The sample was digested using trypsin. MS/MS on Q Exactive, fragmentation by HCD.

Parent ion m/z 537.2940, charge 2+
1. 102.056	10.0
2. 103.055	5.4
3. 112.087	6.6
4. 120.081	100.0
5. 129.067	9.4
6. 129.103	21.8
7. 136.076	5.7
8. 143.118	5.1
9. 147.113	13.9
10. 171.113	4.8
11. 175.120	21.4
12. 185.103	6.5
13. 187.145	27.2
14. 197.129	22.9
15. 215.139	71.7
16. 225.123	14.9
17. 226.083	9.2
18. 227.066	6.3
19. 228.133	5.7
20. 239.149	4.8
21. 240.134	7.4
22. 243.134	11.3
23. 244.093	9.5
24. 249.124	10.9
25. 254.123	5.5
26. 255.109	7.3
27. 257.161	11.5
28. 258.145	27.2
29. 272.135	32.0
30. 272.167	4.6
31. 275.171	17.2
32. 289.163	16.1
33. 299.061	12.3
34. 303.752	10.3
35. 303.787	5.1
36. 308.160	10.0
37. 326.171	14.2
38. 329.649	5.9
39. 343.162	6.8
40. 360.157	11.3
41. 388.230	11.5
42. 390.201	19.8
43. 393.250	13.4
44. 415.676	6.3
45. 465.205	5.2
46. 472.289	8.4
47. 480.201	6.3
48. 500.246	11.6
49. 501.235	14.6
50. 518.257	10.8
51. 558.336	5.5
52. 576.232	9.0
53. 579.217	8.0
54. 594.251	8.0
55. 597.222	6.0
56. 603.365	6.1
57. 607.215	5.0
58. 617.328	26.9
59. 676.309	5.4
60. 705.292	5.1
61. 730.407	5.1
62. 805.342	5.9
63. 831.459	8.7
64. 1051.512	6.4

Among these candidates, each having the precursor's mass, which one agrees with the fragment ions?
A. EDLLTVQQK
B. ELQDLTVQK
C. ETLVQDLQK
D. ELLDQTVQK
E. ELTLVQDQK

E; ELTLVQDQK.

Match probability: 0.99
Peak identities: a2 215.139; y2-NH3 258.145; y5 617.328; y1-H2O 129.103; y3 390.201; y2 275.171; b2-H2O 225.123; y4-NH3 501.235; b3-H2O 326.171; y1 147.113; y4-H2O 500.246; y2-H2O 257.161; b2 243.134; y4 518.257; a1 102.056; y7 831.459; internal VQD 343.162; y6 730.407